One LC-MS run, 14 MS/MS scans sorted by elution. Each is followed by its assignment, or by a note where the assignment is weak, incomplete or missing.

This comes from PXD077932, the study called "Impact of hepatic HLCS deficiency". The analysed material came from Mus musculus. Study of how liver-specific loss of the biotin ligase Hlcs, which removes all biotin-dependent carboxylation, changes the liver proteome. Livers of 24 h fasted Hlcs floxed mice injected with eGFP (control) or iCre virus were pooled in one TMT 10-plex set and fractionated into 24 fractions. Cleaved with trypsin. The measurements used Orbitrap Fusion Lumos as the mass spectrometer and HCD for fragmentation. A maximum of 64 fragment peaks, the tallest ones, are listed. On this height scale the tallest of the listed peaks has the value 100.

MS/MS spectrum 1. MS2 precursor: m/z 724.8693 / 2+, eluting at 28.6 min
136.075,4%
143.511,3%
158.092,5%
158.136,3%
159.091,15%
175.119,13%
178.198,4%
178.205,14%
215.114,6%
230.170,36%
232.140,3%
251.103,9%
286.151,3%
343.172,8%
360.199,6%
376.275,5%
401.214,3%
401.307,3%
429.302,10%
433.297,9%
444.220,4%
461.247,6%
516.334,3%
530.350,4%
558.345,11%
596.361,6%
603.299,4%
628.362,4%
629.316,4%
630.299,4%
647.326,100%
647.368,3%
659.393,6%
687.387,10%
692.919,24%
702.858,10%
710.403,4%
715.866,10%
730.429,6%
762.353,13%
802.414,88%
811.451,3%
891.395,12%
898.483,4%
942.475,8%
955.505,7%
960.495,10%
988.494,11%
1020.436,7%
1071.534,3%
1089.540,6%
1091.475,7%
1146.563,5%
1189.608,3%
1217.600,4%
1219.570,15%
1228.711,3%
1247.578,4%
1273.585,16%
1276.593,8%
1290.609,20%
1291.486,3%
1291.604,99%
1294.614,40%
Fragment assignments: 175.119 -> y1; 232.140 -> y2; 360.199 -> y4; 461.247 -> y5; 647.326 -> y6; 762.353 -> y7; 891.395 -> y8; 1020.436 -> y9; 1091.475 -> y10; 429.302 -> b2; 558.345 -> b3; 687.387 -> b4; 802.414 -> b5; 988.494 -> b6; 1089.540 -> b7; 1146.563 -> b8; 1217.600 -> b9; 158.092 -> y1-NH3; 215.114 -> y2-NH3; 286.151 -> y3-NH3; 343.172 -> y4-NH3; 444.220 -> y5-NH3; 629.316 -> y6-H2O; 630.299 -> y6-NH3; 1071.534 -> b7-H2O; 401.307 -> a2; 530.350 -> a3; 659.393 -> a4; 960.495 -> a6; 1189.608 -> a9; 715.866 -> precursor-H2O 2+; 159.091 -> immonium W; 230.170 -> intact tag
Best candidate: (+229.16)-KAEEDWTGAGR
Probability correct: 0.80
Could also be: K(+229.16)AEEDWTGAGR - 0.20
Localization is not certain.

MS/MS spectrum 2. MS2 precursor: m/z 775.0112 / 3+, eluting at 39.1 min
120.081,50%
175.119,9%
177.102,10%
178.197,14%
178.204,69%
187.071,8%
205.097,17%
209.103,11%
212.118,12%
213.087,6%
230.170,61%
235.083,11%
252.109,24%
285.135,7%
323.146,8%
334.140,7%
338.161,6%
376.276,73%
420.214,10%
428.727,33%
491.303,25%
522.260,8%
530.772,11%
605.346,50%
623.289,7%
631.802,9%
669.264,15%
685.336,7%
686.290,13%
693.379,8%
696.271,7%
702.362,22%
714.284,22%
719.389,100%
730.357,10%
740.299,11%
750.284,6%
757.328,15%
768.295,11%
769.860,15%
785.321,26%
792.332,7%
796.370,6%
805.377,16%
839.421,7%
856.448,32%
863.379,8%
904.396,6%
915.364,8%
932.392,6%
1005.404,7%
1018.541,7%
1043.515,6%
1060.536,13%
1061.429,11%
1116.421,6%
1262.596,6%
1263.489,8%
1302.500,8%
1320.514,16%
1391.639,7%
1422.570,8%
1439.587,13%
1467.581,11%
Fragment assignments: 376.276 -> y1; 491.303 -> y2; 605.346 -> y3; 719.389 -> y4; 856.448 -> y5; 428.727 -> y5 2+; 1060.536 -> y7; 530.772 -> y7 2+; 1262.596 -> y9; 631.802 -> y9 2+; 1391.639 -> y10; 769.860 -> y11 2+; 805.377 -> y12 2+; 205.097 -> b2; 334.140 -> b3; 714.284 -> b6; 785.321 -> b7; 932.392 -> b8; 1061.429 -> b9; 1263.489 -> b11; 1320.514 -> b12; 1467.581 -> b13; 702.362 -> y4-NH3; 839.421 -> y5-NH3; 420.214 -> y5-NH3 2+; 1043.515 -> y7-NH3; 522.260 -> y7-NH3 2+; 623.289 -> y9-NH3 2+; 796.370 -> y12-H2O 2+; 696.271 -> b6-H2O; 768.295 -> b7-NH3; 915.364 -> b8-NH3; 1302.500 -> b12-H2O; 177.102 -> a2; 686.290 -> a6; 757.328 -> a7; 904.396 -> a8; 1439.587 -> a13; 187.071 -> internal GE; 209.103 -> internal HA; 252.109 -> internal NH; 285.135 -> internal FH; 323.146 -> internal NHA; 120.081 -> immonium F; 230.170 -> intact tag
Best candidate: FGEENHAFESDGFHNNDK(+229.16)
Probability correct: 0.99
Mods: a TMT 6/10/11-plex tag on K18
Error: -1.0 ppm
Residues whose order the peaks leave open: F1-G2, E4-H6, S10-D11

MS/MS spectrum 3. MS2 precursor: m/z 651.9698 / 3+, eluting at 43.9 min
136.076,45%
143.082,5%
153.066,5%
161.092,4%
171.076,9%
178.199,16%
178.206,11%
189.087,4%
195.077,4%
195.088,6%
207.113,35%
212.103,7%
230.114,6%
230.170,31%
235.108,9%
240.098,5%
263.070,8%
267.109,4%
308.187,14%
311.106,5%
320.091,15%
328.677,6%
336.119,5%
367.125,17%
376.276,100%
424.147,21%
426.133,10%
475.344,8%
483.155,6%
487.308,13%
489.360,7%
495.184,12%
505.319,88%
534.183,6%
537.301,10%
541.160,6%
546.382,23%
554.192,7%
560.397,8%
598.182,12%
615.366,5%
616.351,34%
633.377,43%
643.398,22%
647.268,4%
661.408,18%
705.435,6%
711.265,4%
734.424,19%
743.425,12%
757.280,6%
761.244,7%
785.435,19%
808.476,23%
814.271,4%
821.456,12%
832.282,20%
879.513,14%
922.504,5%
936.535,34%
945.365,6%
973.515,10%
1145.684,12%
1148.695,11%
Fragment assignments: 376.276 -> y1; 505.319 -> y2; 633.377 -> y3; 734.424 -> y4; 821.456 -> y5; 922.504 -> y6; 235.108 -> b2; 554.192 -> b5; 832.282 -> b7; 945.365 -> b8; 487.308 -> y2-H2O; 615.366 -> y3-H2O; 616.351 -> y3-NH3; 308.187 -> y3-H2O 2+; 814.271 -> b7-H2O; 207.113 -> a2; 161.092 -> internal ST-CO; 171.076 -> internal ST-H2O; 189.087 -> internal ST; 212.103 -> internal TQ-H2O; 230.114 -> internal TQ; 263.070 -> internal DM(+15.99); 311.106 -> internal M(+15.99)Y; 320.091 -> internal GDM(+15.99); 336.119 -> internal YGD; 426.133 -> internal DM(+15.99)Y; 483.155 -> internal YGDM(+15.99); 541.160 -> internal DM(+15.99)YD; 136.076 -> immonium Y; 230.170 -> intact tag
Best candidate: AYGDM(+15.99)YDLSTSTQEK(+229.16)
Probability correct: 0.99
Mods: oxidation on M5 and a TMT 6/10/11-plex tag on K15
Error: -0.0 ppm
Residues whose order the peaks leave open: A1-Y2, G3-M5, Y6-D7

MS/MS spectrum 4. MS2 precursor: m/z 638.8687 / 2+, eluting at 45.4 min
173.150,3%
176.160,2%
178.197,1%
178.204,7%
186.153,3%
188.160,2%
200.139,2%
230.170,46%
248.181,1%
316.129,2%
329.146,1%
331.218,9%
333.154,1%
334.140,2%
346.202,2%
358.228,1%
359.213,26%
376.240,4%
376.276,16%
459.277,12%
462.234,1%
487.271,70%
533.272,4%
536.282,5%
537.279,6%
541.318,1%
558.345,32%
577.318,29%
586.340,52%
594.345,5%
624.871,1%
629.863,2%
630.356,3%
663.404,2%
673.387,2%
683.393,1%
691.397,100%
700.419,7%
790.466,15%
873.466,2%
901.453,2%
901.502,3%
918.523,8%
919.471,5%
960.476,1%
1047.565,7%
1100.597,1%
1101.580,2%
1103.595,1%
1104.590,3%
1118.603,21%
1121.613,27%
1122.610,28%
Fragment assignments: 376.276 -> y1; 594.345 -> y2; 691.397 -> y3; 331.218 -> b1; 586.340 -> b4; 683.393 -> b5; 901.453 -> b6; 577.318 -> y2-NH3; 673.387 -> y3-H2O; 558.345 -> a4; 873.466 -> a6; 629.863 -> precursor-H2O 2+; 630.356 -> precursor-NH3 2+; 230.170 -> intact tag
Best candidate: (+229.16)-TSPAPW(+31.99)K(+229.16)
Probability correct: 0.90
Mods: a TMT 6/10/11-plex tag on the N-terminus, dioxidation on W6 and a TMT 6/10/11-plex tag on K7
Error: -0.0 ppm
Residues whose order the peaks leave open: S2-A4

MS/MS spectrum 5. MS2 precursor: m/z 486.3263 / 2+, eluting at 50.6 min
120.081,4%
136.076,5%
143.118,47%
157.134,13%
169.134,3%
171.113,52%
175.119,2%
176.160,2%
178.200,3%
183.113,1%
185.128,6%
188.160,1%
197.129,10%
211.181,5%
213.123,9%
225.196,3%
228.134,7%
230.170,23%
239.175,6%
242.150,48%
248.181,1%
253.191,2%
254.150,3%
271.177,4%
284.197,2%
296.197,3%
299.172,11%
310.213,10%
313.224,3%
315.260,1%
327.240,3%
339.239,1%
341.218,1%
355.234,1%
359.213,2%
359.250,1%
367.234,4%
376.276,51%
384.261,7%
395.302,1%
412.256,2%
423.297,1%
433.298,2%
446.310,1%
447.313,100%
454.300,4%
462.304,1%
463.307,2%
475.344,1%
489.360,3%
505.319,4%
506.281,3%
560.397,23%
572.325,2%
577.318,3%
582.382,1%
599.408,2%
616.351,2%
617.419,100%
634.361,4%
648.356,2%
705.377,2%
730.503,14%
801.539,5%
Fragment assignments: 376.276 -> y1; 447.313 -> y2; 560.397 -> y3; 617.419 -> y4; 730.503 -> y5; 801.539 -> y6; 171.113 -> b2; 242.150 -> b3; 355.234 -> b4; 412.256 -> b5; 359.250 -> y1-NH3; 599.408 -> y4-H2O; 143.118 -> a2; 327.240 -> a4; 384.261 -> a5; 157.134 -> internal LA-CO; 185.128 -> internal LA; 284.197 -> internal LGI; 230.170 -> intact tag
Best candidate: GLALGIAK(+229.16)
Probability correct: 0.99
Mods: a TMT 6/10/11-plex tag on K8
Error: +0.2 ppm
Residues whose order the peaks leave open: G1-L2

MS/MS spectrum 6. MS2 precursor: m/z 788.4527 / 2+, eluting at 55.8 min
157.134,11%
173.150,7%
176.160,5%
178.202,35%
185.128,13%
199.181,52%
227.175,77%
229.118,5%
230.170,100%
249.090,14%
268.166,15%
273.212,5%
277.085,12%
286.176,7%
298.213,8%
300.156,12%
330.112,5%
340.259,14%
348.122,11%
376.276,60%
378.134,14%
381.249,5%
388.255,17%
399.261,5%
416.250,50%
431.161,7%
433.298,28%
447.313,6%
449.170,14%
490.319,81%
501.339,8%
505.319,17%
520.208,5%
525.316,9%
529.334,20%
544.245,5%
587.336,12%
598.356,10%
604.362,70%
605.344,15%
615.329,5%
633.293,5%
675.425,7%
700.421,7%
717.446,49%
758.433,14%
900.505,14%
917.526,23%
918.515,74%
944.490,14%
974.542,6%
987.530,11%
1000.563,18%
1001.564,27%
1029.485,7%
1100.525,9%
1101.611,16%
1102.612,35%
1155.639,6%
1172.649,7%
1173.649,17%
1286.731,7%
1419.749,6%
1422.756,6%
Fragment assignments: 376.276 -> y1; 433.298 -> y2; 490.319 -> y3; 604.362 -> y4; 717.446 -> y5; 917.526 -> y7; 227.175 -> b2; 340.259 -> b3; 587.336 -> y4-NH3; 700.421 -> y5-NH3; 900.505 -> y7-NH3; 1000.563 -> y8-CH4SO; 1101.611 -> y9-CH4SO; 1172.649 -> y10-CH4SO; 199.181 -> a2; 268.166 -> internal LAT-H2O; 286.176 -> internal LAT; 298.213 -> internal LLA; 330.112 -> internal M(+15.99)EA-H2O; 348.122 -> internal M(+15.99)EA; 378.134 -> internal TM(+15.99)E; 399.261 -> internal LLAT; 449.170 -> internal ATM(+15.99)E; 230.170 -> intact tag
Best candidate: LLLATM(+15.99)EALNGGK(+229.16)
Probability correct: 0.99
Mods: oxidation on M6 and a TMT 6/10/11-plex tag on K13
Error: +0.2 ppm
Residues whose order the peaks leave open: A4-M6, E7-A8

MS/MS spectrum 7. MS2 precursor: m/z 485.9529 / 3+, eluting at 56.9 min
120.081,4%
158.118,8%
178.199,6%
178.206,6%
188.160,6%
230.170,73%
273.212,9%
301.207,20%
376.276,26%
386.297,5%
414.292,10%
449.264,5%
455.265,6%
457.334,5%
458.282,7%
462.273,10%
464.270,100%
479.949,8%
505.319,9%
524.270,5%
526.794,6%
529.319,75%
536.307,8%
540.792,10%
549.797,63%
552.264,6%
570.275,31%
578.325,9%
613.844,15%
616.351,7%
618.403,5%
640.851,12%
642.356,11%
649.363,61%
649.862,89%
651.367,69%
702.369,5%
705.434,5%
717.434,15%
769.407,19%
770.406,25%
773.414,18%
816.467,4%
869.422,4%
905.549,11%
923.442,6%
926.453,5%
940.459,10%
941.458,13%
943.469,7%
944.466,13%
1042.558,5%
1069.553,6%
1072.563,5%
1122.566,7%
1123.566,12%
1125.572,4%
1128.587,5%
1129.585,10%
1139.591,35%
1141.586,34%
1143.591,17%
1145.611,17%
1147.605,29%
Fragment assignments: no ion series assigned
Best candidate: none found

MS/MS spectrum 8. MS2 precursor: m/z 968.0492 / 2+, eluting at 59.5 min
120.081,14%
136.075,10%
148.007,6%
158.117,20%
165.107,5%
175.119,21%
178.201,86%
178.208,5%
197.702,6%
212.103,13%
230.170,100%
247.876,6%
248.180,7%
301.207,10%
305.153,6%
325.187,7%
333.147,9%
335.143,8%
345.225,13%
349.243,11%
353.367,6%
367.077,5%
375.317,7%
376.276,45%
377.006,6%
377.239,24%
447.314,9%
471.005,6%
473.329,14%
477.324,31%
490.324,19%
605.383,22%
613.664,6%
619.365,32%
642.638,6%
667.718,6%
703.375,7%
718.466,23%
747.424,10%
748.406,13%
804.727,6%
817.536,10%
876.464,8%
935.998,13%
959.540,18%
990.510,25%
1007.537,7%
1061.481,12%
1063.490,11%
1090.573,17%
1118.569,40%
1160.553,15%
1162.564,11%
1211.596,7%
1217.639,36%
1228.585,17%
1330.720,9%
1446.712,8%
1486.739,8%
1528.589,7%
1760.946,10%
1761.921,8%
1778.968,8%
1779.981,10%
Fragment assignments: 376.276 -> y1; 477.324 -> y2; 605.383 -> y3; 718.466 -> y4; 817.536 -> y5; 377.239 -> b1; 490.324 -> b2; 619.365 -> b3; 748.406 -> b4; 876.464 -> b5; 990.510 -> b6; 1118.569 -> b7; 1217.639 -> b8; 1330.720 -> b9; 349.243 -> a1; 1090.573 -> a7; 959.540 -> precursor-NH3 2+; 120.081 -> immonium F; 230.170 -> intact tag
Best candidate: (+229.16)-FLEQ(+0.98)QNQVLQTK(+229.16)
Probability correct: 0.60
Could also be: (+229.16)-FLEQQ(+0.98)NQVLQTK(+229.16) - 0.30; (+229.16)-FLEQQN(+0.98)QVLQTK(+229.16) - 0.05
Localization is not certain.

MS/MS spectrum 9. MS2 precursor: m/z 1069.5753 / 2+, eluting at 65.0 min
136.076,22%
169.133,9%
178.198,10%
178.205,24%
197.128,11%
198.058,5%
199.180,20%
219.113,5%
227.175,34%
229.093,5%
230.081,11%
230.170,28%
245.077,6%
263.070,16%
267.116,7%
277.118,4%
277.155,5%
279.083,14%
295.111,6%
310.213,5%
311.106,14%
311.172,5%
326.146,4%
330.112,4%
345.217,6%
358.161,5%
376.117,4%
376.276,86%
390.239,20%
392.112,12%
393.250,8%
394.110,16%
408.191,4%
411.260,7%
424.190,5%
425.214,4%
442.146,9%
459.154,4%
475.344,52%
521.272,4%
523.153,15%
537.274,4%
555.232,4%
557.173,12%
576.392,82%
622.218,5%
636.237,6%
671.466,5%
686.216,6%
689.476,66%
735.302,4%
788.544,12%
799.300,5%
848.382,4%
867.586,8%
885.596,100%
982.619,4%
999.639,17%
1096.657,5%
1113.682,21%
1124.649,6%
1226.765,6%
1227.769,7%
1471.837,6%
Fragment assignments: 376.276 -> y1; 475.344 -> y2; 576.392 -> y3; 689.476 -> y4; 788.544 -> y5; 885.596 -> y6; 999.639 -> y7; 1113.682 -> y8; 1226.765 -> y9; 227.175 -> b2; 390.239 -> b3; 537.274 -> b4; 671.466 -> y4-H2O; 867.586 -> y6-H2O; 982.619 -> y7-NH3; 1096.657 -> y8-NH3; 848.382 -> b7-CH4SO; 199.180 -> a2; 169.133 -> internal PV-CO; 197.128 -> internal PV; 229.093 -> internal NN; 245.077 -> internal DE; 277.155 -> internal LY; 279.083 -> internal M(+15.99)M; 310.213 -> internal PVL; 311.106 -> internal YM(+15.99); 311.172 -> internal NPV; 326.146 -> internal NNP; 358.161 -> internal DEI; 376.117 -> internal MDE; 394.110 -> internal M(+15.99)MD; 411.260 -> internal PVLT; 424.190 -> internal LYM(+15.99); 425.214 -> internal NNPV; 442.146 -> internal YM(+15.99)M; 523.153 -> internal M(+15.99)MDE; 555.232 -> internal LYM(+15.99)M; 557.173 -> internal YM(+15.99)MD; 136.076 -> immonium Y; 230.170 -> intact tag; 1227.769 -> y9 M+1
Best candidate: ILYM(+15.99)MDEINNPVLTVK(+229.16)
Probability correct: 0.65
Could also be: ILYMM(+15.99)DEINNPVLTVK(+229.16) - 0.30
Localization is not certain.

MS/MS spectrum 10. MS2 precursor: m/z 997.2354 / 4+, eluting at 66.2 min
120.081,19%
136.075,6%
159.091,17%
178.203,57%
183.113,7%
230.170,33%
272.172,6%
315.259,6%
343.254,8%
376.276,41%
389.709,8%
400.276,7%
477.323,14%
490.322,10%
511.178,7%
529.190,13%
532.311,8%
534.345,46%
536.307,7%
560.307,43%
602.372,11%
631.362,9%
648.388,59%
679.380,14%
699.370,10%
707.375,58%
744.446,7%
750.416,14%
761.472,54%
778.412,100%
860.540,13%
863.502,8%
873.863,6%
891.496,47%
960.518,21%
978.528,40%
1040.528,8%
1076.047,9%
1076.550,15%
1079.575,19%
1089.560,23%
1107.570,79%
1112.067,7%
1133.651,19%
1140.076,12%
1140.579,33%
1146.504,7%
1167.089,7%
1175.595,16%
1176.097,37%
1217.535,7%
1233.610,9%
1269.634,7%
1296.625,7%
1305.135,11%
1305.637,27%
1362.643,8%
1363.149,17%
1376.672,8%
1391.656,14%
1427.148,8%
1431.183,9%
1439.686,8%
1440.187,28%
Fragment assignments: 376.276 -> y1; 477.323 -> y2; 534.345 -> y3; 648.388 -> y4; 761.472 -> y5; 860.540 -> y6; 1133.651 -> y8; 1040.528 -> y17 2+; 1076.047 -> y18 2+; 1140.076 -> y20 2+; 1175.595 -> y21 2+; 1305.135 -> y24 2+; 1362.643 -> y25 2+; 1439.686 -> y27 2+; 343.254 -> b1; 400.276 -> b2; 560.307 -> b3; 707.375 -> b4; 778.412 -> b5; 891.496 -> b6; 978.528 -> b7; 1107.570 -> b8; 1376.672 -> b11; 631.362 -> y4-NH3; 744.446 -> y5-NH3; 1167.089 -> y21-NH3 2+; 1296.625 -> y24-NH3 2+; 1431.183 -> y27-NH3 2+; 960.518 -> b7-H2O; 1089.560 -> b8-H2O; 315.259 -> a1; 532.311 -> a3; 679.380 -> a4; 750.416 -> a5; 863.502 -> a6; 1079.575 -> a8; 529.190 -> internal PGN(+0.98)GSD; 120.081 -> immonium F; 159.091 -> immonium W; 230.170 -> intact tag; 1076.550 -> y18 2+ M+1; 1140.579 -> y20 2+ M+1; 1176.097 -> y21 2+ M+1; 1305.637 -> y24 2+ M+1; 1363.149 -> y25 2+ M+1; 1440.187 -> y27 2+ M+1
Best candidate: (+229.16)-IGC(+57.02)FALSEPGN(+0.98)GSDAGAASTTAREEGDSWVLNGTK(+229.16) isolated at M+1
Probability correct: 0.90
Mods: a TMT 6/10/11-plex tag on the N-terminus, carbamidomethylation on C3, deamidation on N11 and a TMT 6/10/11-plex tag on K35
Residues whose order the peaks leave open: P9-G10, G12-D14, G16-A17, S19-D27, S28-W29

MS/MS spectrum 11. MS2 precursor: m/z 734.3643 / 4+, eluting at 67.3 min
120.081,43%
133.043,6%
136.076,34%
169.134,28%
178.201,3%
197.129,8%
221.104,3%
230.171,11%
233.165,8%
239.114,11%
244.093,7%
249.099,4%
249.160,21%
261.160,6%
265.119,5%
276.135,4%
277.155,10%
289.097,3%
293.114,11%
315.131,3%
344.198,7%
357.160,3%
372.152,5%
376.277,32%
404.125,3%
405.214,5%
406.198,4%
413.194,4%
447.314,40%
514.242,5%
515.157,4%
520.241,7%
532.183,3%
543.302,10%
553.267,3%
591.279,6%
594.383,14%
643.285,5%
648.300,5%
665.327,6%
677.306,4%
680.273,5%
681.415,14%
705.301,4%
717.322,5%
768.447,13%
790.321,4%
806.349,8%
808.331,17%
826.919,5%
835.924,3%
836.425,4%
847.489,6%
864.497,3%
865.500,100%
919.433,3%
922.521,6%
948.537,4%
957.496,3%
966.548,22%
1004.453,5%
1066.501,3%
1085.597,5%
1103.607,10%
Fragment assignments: 376.277 -> y1; 447.314 -> y2; 594.383 -> y3; 681.415 -> y4; 768.447 -> y5; 865.500 -> y6; 966.548 -> y7; 1103.607 -> y8; 835.924 -> y12 2+; 665.327 -> y21 4+; 277.155 -> b2; 405.214 -> b3; 520.241 -> b4; 591.279 -> b5; 648.300 -> b6; 808.331 -> b7; 1004.453 -> b9; 847.489 -> y6-H2O; 948.537 -> y7-H2O; 1085.597 -> y8-H2O; 543.302 -> y8-H2O 2+; 826.919 -> y12-H2O 2+; 957.496 -> y14-NH3 2+; 790.321 -> b7-H2O; 249.160 -> a2; 169.134 -> internal PV-CO; 197.129 -> internal PV; 221.104 -> internal HT-H2O; 233.165 -> internal FL-CO; 239.114 -> internal HT; 244.093 -> internal QD; 261.160 -> internal FL; 265.119 -> internal YE-CO; 276.135 -> internal FQ; 289.097 -> internal AGC(+57.02); 293.114 -> internal YE; 315.131 -> internal QDA; 344.198 -> internal PVF; 357.160 -> internal C(+57.02)PV; 372.152 -> internal QDAG; 404.125 -> internal DAGC(+57.02); 406.198 -> internal LYE; 413.194 -> internal FQH; 514.242 -> internal FQHT; 553.267 -> internal FLYE; 120.081 -> immonium F; 133.043 -> immonium C(cam); 136.076 -> immonium Y; 230.171 -> intact tag; 836.425 -> y12 2+ M+1
Best candidate: YLQDAGC(+57.02)PVFLYEFQHTPSSFAK(+229.16)
Probability correct: 0.99
Mods: carbamidomethylation on C7 and a TMT 6/10/11-plex tag on K23
Error: +0.7 ppm
Residues whose order the peaks leave open: Y1-L2, P8-V9, F10-L11, Y12-Q15

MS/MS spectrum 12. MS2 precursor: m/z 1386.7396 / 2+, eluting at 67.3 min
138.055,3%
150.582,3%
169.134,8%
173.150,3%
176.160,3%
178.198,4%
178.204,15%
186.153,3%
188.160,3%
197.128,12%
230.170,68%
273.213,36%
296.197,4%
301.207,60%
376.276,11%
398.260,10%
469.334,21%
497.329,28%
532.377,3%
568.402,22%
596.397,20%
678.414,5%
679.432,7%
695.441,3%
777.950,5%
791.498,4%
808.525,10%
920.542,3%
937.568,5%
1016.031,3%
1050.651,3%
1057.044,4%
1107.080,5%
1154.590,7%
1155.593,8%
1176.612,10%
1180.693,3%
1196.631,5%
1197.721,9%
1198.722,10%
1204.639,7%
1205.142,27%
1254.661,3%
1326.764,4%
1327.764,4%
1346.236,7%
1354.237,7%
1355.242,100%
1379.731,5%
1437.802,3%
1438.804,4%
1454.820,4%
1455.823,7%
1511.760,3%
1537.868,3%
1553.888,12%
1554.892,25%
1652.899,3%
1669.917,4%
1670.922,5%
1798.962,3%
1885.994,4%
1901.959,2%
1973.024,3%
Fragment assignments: 376.276 -> y1; 532.377 -> y2; 695.441 -> y3; 808.525 -> y4; 937.568 -> y5; 1050.651 -> y6; 1197.721 -> y7; 1326.764 -> y8; 1454.820 -> y9; 1553.888 -> y10; 301.207 -> b1; 398.260 -> b2; 497.329 -> b3; 596.397 -> b4; 678.414 -> y3-NH3; 791.498 -> y4-NH3; 920.542 -> y5-NH3; 1180.693 -> y7-NH3; 1437.802 -> y9-NH3; 679.432 -> b5-CH4SO; 1154.590 -> b10-CH4SO; 273.213 -> a1; 469.334 -> a3; 568.402 -> a4; 1354.237 -> precursor-CH4SO 2+; 296.197 -> internal PVV; 230.170 -> intact tag; 1155.593 -> b10-CH4SO M+1; 1198.722 -> y7 M+1; 1327.764 -> y8 M+1; 1438.804 -> y9-NH3 M+1; 1455.823 -> y9 M+1; 1554.892 -> y10 M+1
Best candidate: (+229.16)-APVVM(+15.99)GSSEDVQEFLEIYRK(+229.16) isolated at M+1
Probability correct: 0.95
Mods: a TMT 6/10/11-plex tag on the N-terminus, oxidation on M5 and a TMT 6/10/11-plex tag on K20
Residues whose order the peaks leave open: M5-D10

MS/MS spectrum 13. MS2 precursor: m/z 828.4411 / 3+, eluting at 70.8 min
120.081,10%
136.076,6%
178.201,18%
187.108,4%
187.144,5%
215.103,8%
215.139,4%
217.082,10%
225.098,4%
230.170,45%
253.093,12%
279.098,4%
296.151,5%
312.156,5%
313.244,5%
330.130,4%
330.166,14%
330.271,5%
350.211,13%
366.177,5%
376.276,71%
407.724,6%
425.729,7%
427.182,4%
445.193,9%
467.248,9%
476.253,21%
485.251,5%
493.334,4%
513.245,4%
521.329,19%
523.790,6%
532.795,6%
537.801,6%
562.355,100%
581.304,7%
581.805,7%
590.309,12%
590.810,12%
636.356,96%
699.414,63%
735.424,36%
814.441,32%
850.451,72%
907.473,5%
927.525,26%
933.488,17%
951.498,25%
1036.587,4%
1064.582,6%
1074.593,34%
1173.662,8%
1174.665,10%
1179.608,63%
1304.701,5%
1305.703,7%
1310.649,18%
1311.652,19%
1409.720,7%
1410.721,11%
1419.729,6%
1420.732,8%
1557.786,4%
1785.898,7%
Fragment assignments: 376.276 -> y1; 562.355 -> y2; 699.414 -> y3; 350.211 -> y3 2+; 814.441 -> y4; 407.724 -> y4 2+; 927.525 -> y5; 1074.593 -> y6; 537.801 -> y6 2+; 1173.662 -> y7; 1304.701 -> y8; 1419.729 -> y9; 521.329 -> b2; 636.356 -> b3; 735.424 -> b4; 850.451 -> b5; 425.729 -> b5 2+; 951.498 -> b6; 476.253 -> b6 2+; 1064.582 -> b7; 532.795 -> b7 2+; 1179.608 -> b8; 590.309 -> b8 2+; 1310.649 -> b9; 1409.720 -> b10; 933.488 -> b6-H2O; 467.248 -> b6-H2O 2+; 523.790 -> b7-H2O 2+; 581.304 -> b8-H2O 2+; 330.271 -> a1; 493.334 -> a2; 1036.587 -> a7; 187.108 -> internal DV-CO; 187.144 -> internal TL-CO; 215.103 -> internal DV; 215.139 -> internal TL; 217.082 -> internal DT; 225.098 -> internal DH-CO; 253.093 -> internal DH; 279.098 -> internal YD; 312.156 -> internal DTL-H2O; 330.130 -> internal DVD; 330.166 -> internal DTL; 366.177 -> internal LDH; 445.193 -> internal DTLD; 513.245 -> internal FLDH; 120.081 -> immonium F; 136.076 -> immonium Y; 230.170 -> intact tag; 581.805 -> b8-H2O 2+ M+1; 590.810 -> b8 2+ M+1; 1174.665 -> y7 M+1; 1305.703 -> y8 M+1; 1311.652 -> b9 M+1; 1410.721 -> b10 M+1; 1420.732 -> y9 M+1
Best candidate: K(+229.16)YDVDTLDMVFLDHWK(+229.16)
Probability correct: 0.90
Could also be: (+229.16)-KYDVDTLDMVFLDHWK(+229.16) - 0.05
Localization is not certain.
Mods: a TMT 6/10/11-plex tag on K1 and a TMT 6/10/11-plex tag on K16
Error: +1.7 ppm
Residues whose order the peaks leave open: K1-Y2

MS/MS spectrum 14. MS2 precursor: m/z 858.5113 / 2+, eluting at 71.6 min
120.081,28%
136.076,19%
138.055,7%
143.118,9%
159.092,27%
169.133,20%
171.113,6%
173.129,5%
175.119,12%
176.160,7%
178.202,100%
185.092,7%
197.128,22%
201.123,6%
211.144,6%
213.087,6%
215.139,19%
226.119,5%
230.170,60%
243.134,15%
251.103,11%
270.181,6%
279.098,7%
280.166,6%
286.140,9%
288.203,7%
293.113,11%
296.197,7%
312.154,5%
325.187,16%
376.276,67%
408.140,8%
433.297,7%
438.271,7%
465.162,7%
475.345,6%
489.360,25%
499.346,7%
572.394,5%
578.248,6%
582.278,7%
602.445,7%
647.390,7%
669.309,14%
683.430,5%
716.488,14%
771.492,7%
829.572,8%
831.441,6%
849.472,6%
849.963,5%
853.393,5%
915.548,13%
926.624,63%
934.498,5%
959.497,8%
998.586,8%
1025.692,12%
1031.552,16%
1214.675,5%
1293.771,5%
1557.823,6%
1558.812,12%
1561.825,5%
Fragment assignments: 376.276 -> y1; 489.360 -> y2; 602.445 -> y3; 716.488 -> y4; 829.572 -> y5; 926.624 -> y6; 1025.692 -> y7; 171.113 -> b2; 286.140 -> b3; 578.248 -> b5; 143.118 -> a2; 325.187 -> internal PIN; 408.140 -> internal DYE; 438.271 -> internal PINL; 136.076 -> immonium Y; 230.170 -> intact tag
Best candidate: GIDYEIVPINLIK(+229.16)
Probability correct: 0.99
Mods: a TMT 6/10/11-plex tag on K13
Error: +0.5 ppm
Residues whose order the peaks leave open: G1-I2, Y4-E5